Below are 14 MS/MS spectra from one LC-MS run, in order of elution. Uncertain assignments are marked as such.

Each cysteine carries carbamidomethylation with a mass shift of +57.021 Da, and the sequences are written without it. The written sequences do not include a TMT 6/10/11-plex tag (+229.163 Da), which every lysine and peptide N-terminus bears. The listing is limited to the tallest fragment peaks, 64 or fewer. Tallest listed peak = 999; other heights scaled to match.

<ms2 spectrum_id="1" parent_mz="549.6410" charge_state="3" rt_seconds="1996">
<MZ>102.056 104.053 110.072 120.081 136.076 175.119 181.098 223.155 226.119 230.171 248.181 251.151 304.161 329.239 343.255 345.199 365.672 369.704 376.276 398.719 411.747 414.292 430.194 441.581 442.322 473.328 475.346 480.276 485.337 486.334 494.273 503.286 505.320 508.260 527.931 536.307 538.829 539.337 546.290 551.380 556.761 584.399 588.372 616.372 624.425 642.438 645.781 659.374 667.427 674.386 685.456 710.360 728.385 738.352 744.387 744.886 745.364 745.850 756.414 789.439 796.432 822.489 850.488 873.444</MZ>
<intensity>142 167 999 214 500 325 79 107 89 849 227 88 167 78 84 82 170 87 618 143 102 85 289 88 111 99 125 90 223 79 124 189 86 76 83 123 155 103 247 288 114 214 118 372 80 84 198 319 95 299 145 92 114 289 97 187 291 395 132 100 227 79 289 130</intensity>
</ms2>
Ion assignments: 102.056 imm E, 110.072 imm H, 175.119 y1, 230.171 intact tag, 304.161 y2, 343.255 b1, 398.719 y6^2, 494.273 b6^2, 503.286 b2, 546.290 y4, 588.372 a3, 616.372 b3, 659.374 y5, 796.432 y6, 822.489 a5, 850.488 b5
Interpretation: LCLPHHILEER picked at isotope +1 - almost certain
Theoretical neutral mass: 1644.8973 Da
Order not shown by the fragments: P4-H5, L8-E9

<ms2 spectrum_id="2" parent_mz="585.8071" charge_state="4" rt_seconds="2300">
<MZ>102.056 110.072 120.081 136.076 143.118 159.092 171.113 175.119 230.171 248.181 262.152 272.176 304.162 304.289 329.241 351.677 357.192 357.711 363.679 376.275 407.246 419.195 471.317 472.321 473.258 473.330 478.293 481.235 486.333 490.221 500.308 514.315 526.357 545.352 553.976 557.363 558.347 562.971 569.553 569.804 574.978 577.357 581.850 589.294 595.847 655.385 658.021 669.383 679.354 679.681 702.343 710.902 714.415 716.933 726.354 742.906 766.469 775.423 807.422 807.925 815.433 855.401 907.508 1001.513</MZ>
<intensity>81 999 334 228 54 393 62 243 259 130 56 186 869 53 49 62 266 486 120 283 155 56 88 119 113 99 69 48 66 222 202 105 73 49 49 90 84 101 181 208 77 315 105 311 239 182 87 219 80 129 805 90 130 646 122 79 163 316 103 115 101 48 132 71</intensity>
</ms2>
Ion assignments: 102.056 imm E, 110.072 imm H, 120.081 imm F, 136.076 imm Y, 175.119 y1, 230.171 intact tag, 304.162 y2, 329.241 b1, 363.679 y6^2, 419.195 y3, 490.221 y4, 514.315 b8^2, 569.553 p-64^4, 569.804 p-64^4 M+1, 589.294 y5, 595.847 b9^2, 669.383 b10^2, 679.354 b16^3, 726.354 y6, 742.906 b11^2, 807.422 b12^2, 807.925 b12^2 M+1, 855.401 y7
Interpretation: VLRPGGAFYFM[Oxidation]EHVADER picked at isotope +1 - highly likely
Theoretical neutral mass: 2338.1731 Da
Order not shown by the fragments: L2-F8

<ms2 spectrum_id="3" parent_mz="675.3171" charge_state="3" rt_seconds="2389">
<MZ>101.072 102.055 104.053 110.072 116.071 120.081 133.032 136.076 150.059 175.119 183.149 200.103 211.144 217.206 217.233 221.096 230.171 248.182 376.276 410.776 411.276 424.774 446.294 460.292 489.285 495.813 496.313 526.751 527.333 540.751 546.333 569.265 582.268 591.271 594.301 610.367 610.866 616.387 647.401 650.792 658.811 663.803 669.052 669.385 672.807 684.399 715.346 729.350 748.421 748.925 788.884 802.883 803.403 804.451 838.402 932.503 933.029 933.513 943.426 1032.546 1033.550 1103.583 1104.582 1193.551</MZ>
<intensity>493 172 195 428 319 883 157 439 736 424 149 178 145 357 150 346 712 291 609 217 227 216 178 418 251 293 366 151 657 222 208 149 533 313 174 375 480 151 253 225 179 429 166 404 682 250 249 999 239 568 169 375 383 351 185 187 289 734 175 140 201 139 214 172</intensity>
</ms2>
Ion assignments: 101.072 imm Q, 102.055 imm E, 104.053 imm M, 110.072 imm H, 120.081 imm F, 136.076 imm Y, 150.059 y1, 221.096 y2, 230.171 intact tag, 540.751 b7^2, 582.268 b8-18^2, 591.271 b8^2, 663.803 b9-18^2, 672.807 b9^2, 729.350 b10^2, 802.883 b11^2, 838.402 b12^2, 943.426 b6
Interpretation: MVCHGEHTYLFAQAM - almost certain
Theoretical neutral mass: 2022.9317 Da
Order not shown by the fragments: M1-E6

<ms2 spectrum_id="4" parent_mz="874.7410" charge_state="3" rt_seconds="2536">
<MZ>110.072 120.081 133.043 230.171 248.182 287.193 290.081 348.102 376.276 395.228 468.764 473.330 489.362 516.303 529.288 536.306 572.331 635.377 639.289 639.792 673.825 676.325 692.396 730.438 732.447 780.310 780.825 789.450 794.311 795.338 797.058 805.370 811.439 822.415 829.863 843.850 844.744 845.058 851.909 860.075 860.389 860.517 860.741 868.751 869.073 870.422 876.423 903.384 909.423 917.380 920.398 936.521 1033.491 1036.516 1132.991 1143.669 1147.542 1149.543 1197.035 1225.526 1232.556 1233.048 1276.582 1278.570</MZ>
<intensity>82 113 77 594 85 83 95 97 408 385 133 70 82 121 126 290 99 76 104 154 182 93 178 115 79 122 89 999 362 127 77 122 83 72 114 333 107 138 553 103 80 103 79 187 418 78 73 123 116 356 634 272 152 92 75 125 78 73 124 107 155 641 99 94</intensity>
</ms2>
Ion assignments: 120.081 imm F, 133.043 imm C(cam), 230.171 intact tag, 287.193 b1, 290.081 internal CE, 376.276 y1, 395.228 y5^2, 468.764 y6^2, 516.303 b3, 536.306 y2, 635.377 y3, 673.825 y9^2, 676.325 b4, 692.396 y4, 789.450 y5, 805.370 b5, 851.909 y12^2, 869.073 p-17^3, 903.384 b6-17, 909.423 y13^2, 920.398 b6, 936.521 y6, 1033.491 b7, 1147.542 b8, 1276.582 b9
Interpretation: GTQCEDINECEVFPGVCK + a sodium ion in place of a proton (+21.982 Da) (site open) - highly likely

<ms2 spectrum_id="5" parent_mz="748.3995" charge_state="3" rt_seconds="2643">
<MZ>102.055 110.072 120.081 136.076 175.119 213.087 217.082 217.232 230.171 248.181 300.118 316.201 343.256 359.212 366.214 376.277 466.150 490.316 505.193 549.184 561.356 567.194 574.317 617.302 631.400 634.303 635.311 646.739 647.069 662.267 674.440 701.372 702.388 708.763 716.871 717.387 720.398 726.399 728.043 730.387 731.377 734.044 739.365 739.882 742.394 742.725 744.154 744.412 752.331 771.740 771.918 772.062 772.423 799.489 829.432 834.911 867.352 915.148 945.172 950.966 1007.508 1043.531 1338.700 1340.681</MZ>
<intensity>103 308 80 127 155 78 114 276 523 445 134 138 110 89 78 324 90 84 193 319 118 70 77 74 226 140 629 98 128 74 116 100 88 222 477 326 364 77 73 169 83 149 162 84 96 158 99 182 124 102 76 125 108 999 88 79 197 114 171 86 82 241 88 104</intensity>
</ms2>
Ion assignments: 102.055 imm E, 230.171 intact tag, 343.256 b1, 376.277 y1, 701.372 b4, 726.399 y4, 742.394 p-18^3, 742.725 p-17^3, 771.918 y12^2, 772.423 y12^2 M+1, 829.432 y13^2
Interpretation: LQDDSVETVTSIEQAK and a sodium ion in place of a proton (+21.982 Da), position not fixed by the fragments - less likely

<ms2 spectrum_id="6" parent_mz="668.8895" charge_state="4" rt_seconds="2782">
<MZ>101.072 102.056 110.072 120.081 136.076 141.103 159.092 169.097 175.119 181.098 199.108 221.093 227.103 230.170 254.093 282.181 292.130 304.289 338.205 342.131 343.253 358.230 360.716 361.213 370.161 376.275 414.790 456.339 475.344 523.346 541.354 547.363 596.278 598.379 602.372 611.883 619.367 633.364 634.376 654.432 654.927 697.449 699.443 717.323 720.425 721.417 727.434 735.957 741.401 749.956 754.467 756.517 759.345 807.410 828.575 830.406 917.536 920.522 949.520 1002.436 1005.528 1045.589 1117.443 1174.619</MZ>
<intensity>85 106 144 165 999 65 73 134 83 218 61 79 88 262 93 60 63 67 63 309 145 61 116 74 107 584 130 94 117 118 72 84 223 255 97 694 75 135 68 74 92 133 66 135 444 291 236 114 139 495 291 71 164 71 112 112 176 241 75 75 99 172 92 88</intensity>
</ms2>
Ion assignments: 101.072 imm Q, 102.056 imm E, 120.081 imm F, 136.076 imm Y, 141.103 internal PA-28, 169.097 internal PA, 199.108 internal PE-28, 227.103 internal PE, 230.170 intact tag, 342.131 internal PED, 358.230 b1, 360.716 y4^2, 376.275 y1, 414.790 b3^2, 523.346 y2, 547.363 b6^2, 611.883 b7^2, 720.425 y4, 749.956 b9^2, 828.575 b3, 920.522 b12^2, 1174.619 y8
Interpretation: QLKPPAELYPEDINT[Dehydrated]FK - highly likely
Theoretical neutral mass: 2671.5194 Da
Order not shown by the fragments: L2-K3, P4-A6, L8-Y9, P10-D12, N14-T15

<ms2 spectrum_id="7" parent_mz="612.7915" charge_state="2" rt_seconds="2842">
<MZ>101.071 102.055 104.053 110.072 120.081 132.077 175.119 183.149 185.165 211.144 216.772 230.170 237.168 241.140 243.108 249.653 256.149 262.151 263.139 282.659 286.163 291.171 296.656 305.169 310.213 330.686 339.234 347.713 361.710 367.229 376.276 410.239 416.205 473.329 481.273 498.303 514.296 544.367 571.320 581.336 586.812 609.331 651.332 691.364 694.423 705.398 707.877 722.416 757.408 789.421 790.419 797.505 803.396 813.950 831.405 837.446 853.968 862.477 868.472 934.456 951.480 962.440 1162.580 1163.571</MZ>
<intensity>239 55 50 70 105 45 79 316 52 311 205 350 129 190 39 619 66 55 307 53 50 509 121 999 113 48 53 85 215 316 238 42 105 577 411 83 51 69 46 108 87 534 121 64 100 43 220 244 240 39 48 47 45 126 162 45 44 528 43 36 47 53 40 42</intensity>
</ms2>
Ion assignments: 102.055 imm E, 104.053 imm M, 110.072 imm H, 120.081 imm F, 230.170 intact tag, 263.139 y2, 416.205 b5^2, 514.296 b2, 571.320 b3, 831.405 b5, 962.440 b6
Interpretation: FHGMEMPF - about even

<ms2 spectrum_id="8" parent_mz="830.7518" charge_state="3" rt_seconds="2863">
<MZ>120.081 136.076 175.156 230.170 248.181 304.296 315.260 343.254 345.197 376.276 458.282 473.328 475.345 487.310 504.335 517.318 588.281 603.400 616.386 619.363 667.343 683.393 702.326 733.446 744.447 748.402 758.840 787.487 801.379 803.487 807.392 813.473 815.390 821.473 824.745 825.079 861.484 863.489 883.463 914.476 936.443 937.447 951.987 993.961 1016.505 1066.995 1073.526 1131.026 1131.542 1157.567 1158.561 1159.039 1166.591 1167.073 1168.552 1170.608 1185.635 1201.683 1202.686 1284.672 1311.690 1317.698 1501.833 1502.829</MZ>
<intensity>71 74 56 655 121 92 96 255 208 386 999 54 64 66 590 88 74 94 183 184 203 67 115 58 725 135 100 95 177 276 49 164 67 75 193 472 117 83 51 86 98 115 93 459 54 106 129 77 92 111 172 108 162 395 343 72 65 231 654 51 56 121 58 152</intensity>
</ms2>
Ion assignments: no ion series assigned
Interpretation: no confident match

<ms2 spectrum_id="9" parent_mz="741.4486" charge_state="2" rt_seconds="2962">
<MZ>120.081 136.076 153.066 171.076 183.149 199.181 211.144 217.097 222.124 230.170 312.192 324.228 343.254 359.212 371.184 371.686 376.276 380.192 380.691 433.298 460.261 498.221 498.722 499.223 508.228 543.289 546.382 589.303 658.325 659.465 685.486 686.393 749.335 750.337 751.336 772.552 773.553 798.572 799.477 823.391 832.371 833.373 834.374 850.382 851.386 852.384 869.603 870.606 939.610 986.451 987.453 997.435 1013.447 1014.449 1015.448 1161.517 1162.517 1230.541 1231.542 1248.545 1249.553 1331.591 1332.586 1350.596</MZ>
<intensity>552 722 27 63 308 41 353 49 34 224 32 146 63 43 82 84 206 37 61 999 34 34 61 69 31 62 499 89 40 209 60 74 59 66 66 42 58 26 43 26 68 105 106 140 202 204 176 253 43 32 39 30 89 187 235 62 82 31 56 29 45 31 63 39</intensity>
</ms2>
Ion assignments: no ion series assigned
Interpretation: unassigned

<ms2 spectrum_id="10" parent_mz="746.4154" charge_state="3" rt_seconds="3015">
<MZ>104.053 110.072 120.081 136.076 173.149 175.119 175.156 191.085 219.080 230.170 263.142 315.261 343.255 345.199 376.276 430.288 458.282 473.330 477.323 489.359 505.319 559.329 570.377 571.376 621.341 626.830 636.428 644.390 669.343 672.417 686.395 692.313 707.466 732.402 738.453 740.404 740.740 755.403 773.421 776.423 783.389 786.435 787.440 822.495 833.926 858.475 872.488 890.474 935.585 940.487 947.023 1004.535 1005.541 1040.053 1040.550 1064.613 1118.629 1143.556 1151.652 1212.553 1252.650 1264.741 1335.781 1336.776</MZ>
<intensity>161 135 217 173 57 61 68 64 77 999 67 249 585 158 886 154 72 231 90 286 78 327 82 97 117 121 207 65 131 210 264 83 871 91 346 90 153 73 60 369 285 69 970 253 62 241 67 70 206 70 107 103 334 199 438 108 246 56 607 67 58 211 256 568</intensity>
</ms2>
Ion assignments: 110.072 imm H, 136.076 imm Y, 230.170 intact tag, 345.199 b1, 376.276 y1, 430.288 a2, 458.282 b2, 477.323 y2, 571.376 b3, 626.830 y8^2, 686.395 b4, 740.404 p-18^3, 740.740 p-17^3, 755.403 b5-18, 773.421 b5, 776.423 y11^2, 833.926 y12^2, 872.488 b6, 890.474 y13^2, 947.023 y14^2, 1064.613 b8-18, 1252.650 y8
Interpretation: DLLDSVLPHLYNETK + a sodium ion in place of a proton (+21.982 Da) (site open) - highly likely

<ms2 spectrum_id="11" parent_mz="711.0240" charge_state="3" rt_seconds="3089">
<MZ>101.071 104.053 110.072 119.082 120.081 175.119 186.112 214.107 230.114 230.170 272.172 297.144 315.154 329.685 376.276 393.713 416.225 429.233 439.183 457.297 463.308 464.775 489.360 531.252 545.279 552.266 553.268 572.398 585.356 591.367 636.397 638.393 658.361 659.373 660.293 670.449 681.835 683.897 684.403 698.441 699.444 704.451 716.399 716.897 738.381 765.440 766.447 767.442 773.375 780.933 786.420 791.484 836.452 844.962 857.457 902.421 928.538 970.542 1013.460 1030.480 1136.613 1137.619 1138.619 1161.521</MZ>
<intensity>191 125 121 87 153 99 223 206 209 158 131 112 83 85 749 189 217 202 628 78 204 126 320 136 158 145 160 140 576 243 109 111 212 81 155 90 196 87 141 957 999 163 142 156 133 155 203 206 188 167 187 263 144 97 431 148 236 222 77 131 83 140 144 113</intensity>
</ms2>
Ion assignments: 101.071 imm Q, 104.053 imm M, 175.119 y1, 230.170 intact tag, 272.172 y2, 416.225 y4, 531.252 y5, 545.279 b3, 658.361 b4, 660.293 y6, 773.375 y7, 786.420 b5, 857.457 b6, 902.421 y8, 970.542 b7, 1013.460 y9-17, 1030.480 y9, 1161.521 y10
Interpretation: EEGIQALMQELEDGSPR - almost certain
Theoretical neutral mass: 2130.0466 Da
Order not shown by the fragments: E1-G3, G14-S15

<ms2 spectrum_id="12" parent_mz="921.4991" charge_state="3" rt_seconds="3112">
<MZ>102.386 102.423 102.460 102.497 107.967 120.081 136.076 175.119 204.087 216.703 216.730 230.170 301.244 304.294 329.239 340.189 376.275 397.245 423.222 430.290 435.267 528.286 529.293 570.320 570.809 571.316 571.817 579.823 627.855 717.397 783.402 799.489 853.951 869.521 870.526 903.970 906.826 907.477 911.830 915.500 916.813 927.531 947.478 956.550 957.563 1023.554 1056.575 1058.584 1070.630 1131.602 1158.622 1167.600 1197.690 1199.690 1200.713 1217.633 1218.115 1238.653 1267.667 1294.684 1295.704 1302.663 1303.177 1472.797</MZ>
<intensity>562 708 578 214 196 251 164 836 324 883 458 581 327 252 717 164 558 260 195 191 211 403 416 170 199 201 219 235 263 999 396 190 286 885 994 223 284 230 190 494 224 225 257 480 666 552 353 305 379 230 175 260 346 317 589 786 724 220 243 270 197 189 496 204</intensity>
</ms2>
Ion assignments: 175.119 y1, 230.170 intact tag, 301.244 a1, 329.239 b1, 340.189 internal EPL, 430.290 b2, 435.267 y9^2, 717.397 b5, 853.951 y18^2, 869.521 y9, 915.500 p-18^3, 927.531 b7, 956.550 y10, 1023.554 y21^2, 1056.575 b8, 1131.602 y23^2, 1197.690 y13, 1217.633 y25^2
Interpretation: VTASEPLETLGSEGALSPGGVASLLR with a sodium ion in place of a proton (+21.982 Da); the site is not settled - about even

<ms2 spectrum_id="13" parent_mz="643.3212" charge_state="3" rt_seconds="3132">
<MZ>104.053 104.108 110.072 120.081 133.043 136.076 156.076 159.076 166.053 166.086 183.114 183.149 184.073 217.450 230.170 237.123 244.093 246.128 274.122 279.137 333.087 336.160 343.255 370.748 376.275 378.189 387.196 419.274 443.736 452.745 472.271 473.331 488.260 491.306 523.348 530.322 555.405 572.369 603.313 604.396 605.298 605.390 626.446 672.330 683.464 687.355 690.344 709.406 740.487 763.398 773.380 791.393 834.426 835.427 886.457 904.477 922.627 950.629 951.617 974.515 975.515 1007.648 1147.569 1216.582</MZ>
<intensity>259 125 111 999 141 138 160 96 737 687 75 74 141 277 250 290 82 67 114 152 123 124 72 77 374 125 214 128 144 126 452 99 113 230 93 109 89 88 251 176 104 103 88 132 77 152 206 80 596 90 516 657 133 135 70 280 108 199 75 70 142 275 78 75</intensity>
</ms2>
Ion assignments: 104.053 imm M, 120.081 imm F, 133.043 imm C(cam), 166.086 y1, 230.170 intact tag, 237.123 y2, 244.093 internal AGD, 333.087 internal GDC, 472.271 b2, 603.313 b3, 672.330 b4-18, 690.344 b4, 763.398 a5, 773.380 b5-18, 791.393 b5, 904.477 b6, 975.515 b7, 1147.569 b9
Interpretation: NQMSTIAGDCLLSAAF - almost certain
Theoretical neutral mass: 1926.9382 Da
Order not shown by the fragments: N1-Q2, G8-D9, C10-A14

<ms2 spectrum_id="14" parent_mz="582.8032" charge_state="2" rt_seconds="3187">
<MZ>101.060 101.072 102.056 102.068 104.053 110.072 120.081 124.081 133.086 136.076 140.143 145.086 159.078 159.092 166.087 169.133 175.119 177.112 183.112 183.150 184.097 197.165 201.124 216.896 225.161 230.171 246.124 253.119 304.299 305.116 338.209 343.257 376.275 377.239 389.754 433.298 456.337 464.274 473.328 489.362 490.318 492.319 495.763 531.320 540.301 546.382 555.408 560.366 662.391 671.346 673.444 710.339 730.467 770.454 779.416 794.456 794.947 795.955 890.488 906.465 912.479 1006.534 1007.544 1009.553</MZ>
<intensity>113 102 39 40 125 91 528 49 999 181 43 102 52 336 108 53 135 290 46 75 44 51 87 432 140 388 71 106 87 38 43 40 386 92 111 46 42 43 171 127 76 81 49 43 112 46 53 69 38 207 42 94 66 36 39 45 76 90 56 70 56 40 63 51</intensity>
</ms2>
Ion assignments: no ion series assigned
Interpretation: no peptide assigned

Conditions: Sample from Rattus norvegicus. Recorded for this sample: material: adenohypophysis; multiplexed conditions: negative control and GnRH (gonadorelin) treated. Cleaved with trypsin. Instrument and fragmentation method: Q Exactive HF, HCD.